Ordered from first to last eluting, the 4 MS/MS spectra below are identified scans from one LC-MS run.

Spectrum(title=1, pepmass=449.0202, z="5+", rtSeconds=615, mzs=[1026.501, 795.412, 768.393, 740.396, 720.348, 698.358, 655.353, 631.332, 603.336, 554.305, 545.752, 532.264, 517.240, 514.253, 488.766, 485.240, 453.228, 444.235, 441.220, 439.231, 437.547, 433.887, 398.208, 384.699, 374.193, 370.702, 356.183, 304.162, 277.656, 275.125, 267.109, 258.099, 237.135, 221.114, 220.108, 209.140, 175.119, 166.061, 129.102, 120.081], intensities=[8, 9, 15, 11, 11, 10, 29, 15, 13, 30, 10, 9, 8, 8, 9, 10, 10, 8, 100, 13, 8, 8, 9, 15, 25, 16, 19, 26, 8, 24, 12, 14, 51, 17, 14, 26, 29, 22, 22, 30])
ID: VHHVKEHHFGSSGM[+15.9949]TLHER (prob. 0.99)
Fragment ions: 120.081 [immonium F] | 175.119 [y_1] | 209.140 [a_2] | 221.114 [y_3^2+] | 237.135 [b_2] | 267.109 [int EH] | 275.125 [int HH] | 277.656 [y_4^2+] | 304.162 [y_2] | 356.183 [b_3-H2O] | 374.193 [b_3] | 441.220 [y_3] | 485.240 [y_9-CH4SO^2+] | 517.240 [y_9^2+] | 532.264 [int KEHH] | 545.752 [y_10^2+] | 554.305 [y_4] | 655.353 [y_5] | 720.348 [b_13^2+] | 795.412 [y_7-CH4SO] | 1026.501 [y_10-CH4SO]

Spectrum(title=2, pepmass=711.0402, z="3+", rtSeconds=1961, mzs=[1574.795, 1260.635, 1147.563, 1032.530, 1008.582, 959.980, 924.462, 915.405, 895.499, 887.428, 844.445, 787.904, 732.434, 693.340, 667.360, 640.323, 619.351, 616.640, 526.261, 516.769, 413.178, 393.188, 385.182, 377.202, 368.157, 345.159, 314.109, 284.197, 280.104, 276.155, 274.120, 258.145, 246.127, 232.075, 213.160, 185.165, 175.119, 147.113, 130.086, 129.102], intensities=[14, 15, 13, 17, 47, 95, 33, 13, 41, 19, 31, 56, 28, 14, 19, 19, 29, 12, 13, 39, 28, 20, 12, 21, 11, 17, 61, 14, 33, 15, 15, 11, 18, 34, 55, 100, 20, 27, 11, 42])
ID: VIAC[+57.0215]IGEKLDEREAGITEK (prob. 0.99)
Fragment ions: 129.102 [y_1-H2O] | 130.086 [y_1-NH3] | 147.113 [y_1] | 185.165 [a_2] | 213.160 [b_2] | 232.075 [int AC[+57.0215]] | 246.127 [int C[+57.0215]I-CO] | 258.145 [y_2-H2O] | 274.120 [int C[+57.0215]I] | 276.155 [y_2] | 284.197 [b_3] | 345.159 [int IAC[+57.0215]] | 377.202 [y_3] | 516.769 [y_9^2+] | 616.640 [y_16^3+] | 640.323 [y_17^3+] | 787.904 [y_14^2+] | 844.445 [y_15^2+] | 924.462 [y_16^2+] | 959.980 [y_17^2+] | 1032.530 [y_9] | 1147.563 [y_10] | 1260.635 [y_11] | 1574.795 [y_14]

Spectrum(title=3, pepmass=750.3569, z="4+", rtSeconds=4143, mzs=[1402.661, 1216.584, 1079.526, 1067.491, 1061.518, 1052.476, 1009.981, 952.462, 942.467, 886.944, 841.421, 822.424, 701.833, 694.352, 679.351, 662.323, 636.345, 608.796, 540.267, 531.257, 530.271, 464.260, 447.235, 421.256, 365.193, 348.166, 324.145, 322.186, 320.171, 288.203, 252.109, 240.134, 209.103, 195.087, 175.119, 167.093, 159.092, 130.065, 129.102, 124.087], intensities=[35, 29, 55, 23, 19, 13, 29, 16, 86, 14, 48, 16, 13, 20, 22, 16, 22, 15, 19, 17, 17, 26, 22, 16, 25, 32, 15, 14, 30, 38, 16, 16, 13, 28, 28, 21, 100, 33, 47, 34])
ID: [+43.0058]-HGIITNWDDMEKIWHHTFYNELR (prob. 0.99)
Fragment ions: 159.092 [immonium W] | 175.119 [y_1] | 288.203 [y_2] | 324.145 [int WH] | 464.260 [b_4] | 531.257 [y_8-H2O^2+] | 540.267 [y_8^2+] | 608.796 [y_9^2+] | 662.323 [b_6-NH3] | 679.351 [b_6] | 694.352 [y_5] | 701.833 [y_10^2+] | 822.424 [y_12^2+] | 841.421 [y_6] | 886.944 [y_13^2+] | 942.467 [y_7] | 952.462 [y_14^2+] | 1009.981 [y_15^2+] | 1061.518 [y_8-H2O] | 1067.491 [y_16^2+] | 1079.526 [y_8] | 1216.584 [y_9] | 1402.661 [y_10]

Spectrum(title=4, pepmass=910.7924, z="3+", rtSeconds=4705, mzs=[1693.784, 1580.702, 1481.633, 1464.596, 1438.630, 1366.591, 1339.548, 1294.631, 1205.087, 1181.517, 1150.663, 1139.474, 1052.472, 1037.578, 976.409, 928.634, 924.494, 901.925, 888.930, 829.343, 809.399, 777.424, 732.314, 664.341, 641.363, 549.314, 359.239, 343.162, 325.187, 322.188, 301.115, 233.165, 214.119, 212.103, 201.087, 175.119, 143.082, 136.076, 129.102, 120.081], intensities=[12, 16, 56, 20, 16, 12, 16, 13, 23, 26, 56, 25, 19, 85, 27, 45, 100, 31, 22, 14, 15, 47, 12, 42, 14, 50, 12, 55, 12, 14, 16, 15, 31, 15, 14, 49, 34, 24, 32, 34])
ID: [+43.0058]-VAEYFRDQEGQDVLLFIDNIFR (prob. 0.99)
Fragment ions: 120.081 [immonium F] | 136.076 [immonium Y] | 143.082 [b_1] | 175.119 [y_1] | 201.087 [int AE] | 214.119 [b_2] | 301.115 [int GQD] | 322.188 [y_2] | 343.162 [b_3] | 549.314 [y_4] | 664.341 [y_5] | 732.314 [b_12-H2O^2+] | 777.424 [y_6] | 809.399 [b_6] | 924.494 [y_7] | 1037.578 [y_8] | 1052.472 [b_8] | 1150.663 [y_9] | 1181.517 [b_9] | 1205.087 [b_20^2+] | 1294.631 [y_21^2+] | 1366.591 [b_11] | 1464.596 [b_12-NH3] | 1481.633 [b_12] | 1580.702 [b_13] | 1693.784 [b_14]

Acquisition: Sampled organism(s): Homo sapiens. Experimental condition: clinical group: histologically normal; time: adult; material: natural killer cells; extract: basic reversed-phase peptide fractionation; method: basic reversed-phase fractionation, LTQ Orbitrap Elite; fraction: 11. Fragmented using HCD.